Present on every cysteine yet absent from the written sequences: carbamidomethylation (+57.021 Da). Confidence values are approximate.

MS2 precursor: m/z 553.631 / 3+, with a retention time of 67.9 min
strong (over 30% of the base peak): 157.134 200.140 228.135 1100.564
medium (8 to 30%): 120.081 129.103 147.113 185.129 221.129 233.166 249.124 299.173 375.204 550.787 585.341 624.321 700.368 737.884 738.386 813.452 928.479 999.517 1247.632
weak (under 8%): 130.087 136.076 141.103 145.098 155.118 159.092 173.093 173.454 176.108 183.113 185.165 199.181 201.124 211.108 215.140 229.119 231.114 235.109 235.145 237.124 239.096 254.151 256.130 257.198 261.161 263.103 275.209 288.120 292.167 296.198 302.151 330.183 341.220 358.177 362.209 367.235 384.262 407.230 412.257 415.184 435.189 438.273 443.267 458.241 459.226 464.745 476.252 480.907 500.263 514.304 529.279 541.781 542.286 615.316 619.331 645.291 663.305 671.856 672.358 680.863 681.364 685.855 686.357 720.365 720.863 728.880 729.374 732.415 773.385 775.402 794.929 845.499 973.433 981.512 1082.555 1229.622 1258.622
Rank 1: ALNIFTADIDFYKK
Reliability: confident, 99%
Backbone bonds with an ion: 12 of 13; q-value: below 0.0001; Measured neutral mass: 1657.871 Da
Annotated peaks: imm(F) 120.08 | y1-H2O 129.10 | y1-NH3 130.09 | imm(Y) 136.08 | internal TA-CO 145.10 | y1 147.11 | a2 157.13 | internal TA 173.09 | b2 185.13 | internal LN-CO 200.14 | internal DI-CO 201.12 | internal FT-CO 221.13 | internal LN 228.14 | internal DI 229.12 | internal FT-H2O 231.11 | internal IF-CO 233.17 | internal DF-CO 235.11 | internal FT 249.12 | y2-H2O 257.20 | internal IF 261.16 | internal DF 263.10 | y2 275.21 | internal TAD 288.12 | internal YK 292.17 | b3 299.17 | internal LNI 341.22 | internal IFT 362.21 | internal NIF 375.20 | a4 384.26 | y6 2+ 407.23 | b4 412.26 | internal ADID 415.18 | internal FTAD 435.19 | y3 438.27 | y7 2+ 464.75 | internal NIFT 476.25 | y8 2+ 500.26 | y9-H2O 2+ 541.78 | y9-H2O 2+ iso1 542.29 | y9 2+ 550.79 | y4 585.34 | y10-H2O 2+ 615.32 | y10 2+ 624.32 | y11-H2O 2+ 671.86 | y11-H2O 2+ iso1 672.36 | y11 2+ 680.86 | y11 2+ iso1 681.36 | y5 700.37 | y12-H2O 2+ 728.88 | y12-NH3 2+ 729.37 | y12 2+ 737.88 | y12 2+ iso1 738.39 | y6 813.45 | y7 928.48 | y8-H2O 981.51 | y8 999.52 | y9-H2O 1082.56 | y9 1100.56 | y10-H2O 1229.62 | y10 1247.63

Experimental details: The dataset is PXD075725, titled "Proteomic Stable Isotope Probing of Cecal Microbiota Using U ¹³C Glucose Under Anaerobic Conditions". Sample conditions: organism: mouse cecal microbiota; treatment: 100% U-13C glucose labelling; medium: deoxygenated M9 medium with 0.3 g/L sodium thioglycolate; setting: anaerobic incubation. Peptides were produced with trypsin as the protease. Setup: Orbitrap Fusion Lumos, HCD.